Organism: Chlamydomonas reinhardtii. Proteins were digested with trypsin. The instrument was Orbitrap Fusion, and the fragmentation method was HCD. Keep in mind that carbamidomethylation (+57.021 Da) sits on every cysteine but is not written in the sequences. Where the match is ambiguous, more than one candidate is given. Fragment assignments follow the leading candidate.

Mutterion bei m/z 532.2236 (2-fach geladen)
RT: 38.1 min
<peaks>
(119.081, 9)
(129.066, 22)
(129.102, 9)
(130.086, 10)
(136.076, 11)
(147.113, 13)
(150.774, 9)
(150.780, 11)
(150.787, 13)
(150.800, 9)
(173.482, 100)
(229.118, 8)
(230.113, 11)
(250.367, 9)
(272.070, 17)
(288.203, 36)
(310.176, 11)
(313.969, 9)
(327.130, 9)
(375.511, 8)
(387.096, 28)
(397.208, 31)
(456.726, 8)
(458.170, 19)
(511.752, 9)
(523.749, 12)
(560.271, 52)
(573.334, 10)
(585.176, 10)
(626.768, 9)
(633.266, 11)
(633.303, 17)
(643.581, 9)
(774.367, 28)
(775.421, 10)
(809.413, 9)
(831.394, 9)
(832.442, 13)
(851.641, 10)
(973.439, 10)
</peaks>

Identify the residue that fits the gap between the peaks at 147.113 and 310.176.
That is a gap of 163.063, so it matches tyrosine (Y) (residue mass 163.063).

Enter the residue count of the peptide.
8 residues.

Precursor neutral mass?
Neutral mass: 1062.433 Da; formula: (m/z − 1.00728) × 2.

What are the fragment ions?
{"560.271": "y4", "397.208": "y3", "774.367": "y6", "387.096": "b3-H2O", "272.070": "b2-H2O", "147.113": "y1", "310.176": "y2", "136.076": "imm. Y", "130.086": "y1-NH3", "129.102": "y1-H2O"}

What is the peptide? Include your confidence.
{"ECDVYSYK": 0.99}

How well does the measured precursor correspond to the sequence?
Theoretical m/z 532.2237; mass error -0.2 ppm.

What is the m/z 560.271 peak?
Peak at m/z 560.271, assigned y4: the last 4 residues (YSYK), charge 1+.